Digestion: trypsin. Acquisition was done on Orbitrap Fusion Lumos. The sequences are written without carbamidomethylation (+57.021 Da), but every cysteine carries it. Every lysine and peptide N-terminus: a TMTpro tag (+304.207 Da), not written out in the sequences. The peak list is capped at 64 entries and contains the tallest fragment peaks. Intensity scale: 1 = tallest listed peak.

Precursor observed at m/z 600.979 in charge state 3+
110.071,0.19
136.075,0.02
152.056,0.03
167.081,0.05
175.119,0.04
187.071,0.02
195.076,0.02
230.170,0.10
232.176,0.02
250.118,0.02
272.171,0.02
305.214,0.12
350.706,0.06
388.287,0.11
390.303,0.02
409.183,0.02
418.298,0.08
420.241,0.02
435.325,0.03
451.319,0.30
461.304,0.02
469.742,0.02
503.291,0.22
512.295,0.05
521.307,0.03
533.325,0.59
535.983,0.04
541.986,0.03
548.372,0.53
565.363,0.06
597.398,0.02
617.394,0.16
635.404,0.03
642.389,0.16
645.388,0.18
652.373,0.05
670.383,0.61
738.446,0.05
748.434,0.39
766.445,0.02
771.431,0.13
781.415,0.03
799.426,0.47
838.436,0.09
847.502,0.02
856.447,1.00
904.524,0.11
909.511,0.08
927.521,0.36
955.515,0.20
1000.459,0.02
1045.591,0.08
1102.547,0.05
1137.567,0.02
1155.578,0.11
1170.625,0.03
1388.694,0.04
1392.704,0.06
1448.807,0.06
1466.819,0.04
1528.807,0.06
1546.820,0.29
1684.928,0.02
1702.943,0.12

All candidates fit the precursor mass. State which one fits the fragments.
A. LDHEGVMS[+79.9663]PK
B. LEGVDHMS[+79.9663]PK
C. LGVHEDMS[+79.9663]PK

Chosen: A (LDHEGVMS[+79.9663]PK).

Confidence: confident
Labelled peaks: 451.319 = y1+ +K | 548.372 = y2+ +P | 418.298 = b1+ +L | 533.325 = b2+ +D | 670.383 = b3+ +H | 799.426 = b4+ +E | 856.447 = b5+ +G | 955.515 = b6+ +V | 617.394 = y3-H3PO4+ | 748.434 = y4-H3PO4+ | 847.502 = y5-H3PO4+ | 904.524 = y6-H3PO4+ | 1170.625 = y8-H3PO4+ | 652.373 = b3-H2O+ | 781.415 = b4-H2O+ | 838.436 = b5-H2O+ | 1155.578 = b8-H3PO4+ | 390.303 = a1+ | 642.389 = a3+ | 771.431 = a4+ | 927.521 = a6+ | 187.071 = internal EG | 110.071 = immonium H | 305.214 = cleaved tag